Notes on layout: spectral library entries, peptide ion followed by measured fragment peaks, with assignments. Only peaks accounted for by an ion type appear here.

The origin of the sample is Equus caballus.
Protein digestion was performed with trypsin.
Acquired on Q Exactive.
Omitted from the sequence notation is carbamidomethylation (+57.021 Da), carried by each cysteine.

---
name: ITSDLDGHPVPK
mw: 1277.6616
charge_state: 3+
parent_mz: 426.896
x: [977.503,749.395,634.368,440.287,423.199,391.209,343.234,334.187,310.115,304.115,286.103,244.166,226.155,215.139,197.128,187.144,147.113,130.087,129.103,110.072,101.108]
y: [5,18,10,21,9,9,5,5,16,10,11,100,23,15,9,57,29,14,61,94,5]
label: ["y9","y7","y6","y4","int(LDGH)","int(GHPV)","y3","int(HPV)","int(DGH)","int(TSD)","int(TSD-18)","y2","y2-18","b2","b2-18","a2","y1","y1-17","y1-18","imm. H","imm. K"]
Estimated probability: 99%

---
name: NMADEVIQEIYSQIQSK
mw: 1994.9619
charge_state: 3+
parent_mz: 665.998
x: [853.442,690.381,660.266,561.198,544.170,475.288,415.183,379.161,362.203,361.150,345.178,344.193,316.114,258.109,246.092,245.077,242.150,234.145,218.096,216.098,187.072,147.113,136.076,129.103,102.056,101.072]
y: [53,44,21,25,9,22,9,16,25,10,32,22,16,22,36,19,28,39,50,32,17,22,100,22,23,65]
label: ["y7","y6","b6","b5","b5-17","y4","int(ADEV)","int(YSQ)","y3","int(YSQ-18)","y3-17","y3-18","int(ADE)","int(QE)","b2","int(DE)","int(IQ)","y2","a2","int(SQ)","int(AD)","y1","imm. Y","y1-18","imm. E","imm. Q"]
Estimated probability: 99%

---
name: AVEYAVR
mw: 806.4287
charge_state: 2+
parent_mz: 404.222
x: [637.331,619.321,508.289,491.263,345.225,328.198,300.156,293.114,275.103,274.188,265.119,175.119,171.113,158.093,157.109,143.118,136.076,112.087,102.056]
y: [31,8,30,2,16,6,2,7,3,3,8,21,21,9,1,100,21,5,13]
label: ["y5","y5-18","y4","y4-17","y3","y3-17","b3","int(EY)","int(EY-18)","y2","int(EY-28)","y1","b2","y1-17","y1-18","a2","imm. Y","imm. R-17","imm. E"]
Estimated probability: 99%

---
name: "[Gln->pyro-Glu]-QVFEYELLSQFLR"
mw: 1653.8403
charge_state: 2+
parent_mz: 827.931
x: [1168.632,1005.568,876.529,763.446,650.361,487.218,358.177,277.119,175.119,136.076,120.081,102.056]
y: [12,16,14,16,19,13,20,35,20,20,100,12]
label: ["y9","y8","y7","y6","y5","b4","b3","int(FE)","y1","imm. Y","imm. F","imm. E"]
Estimated probability: 99%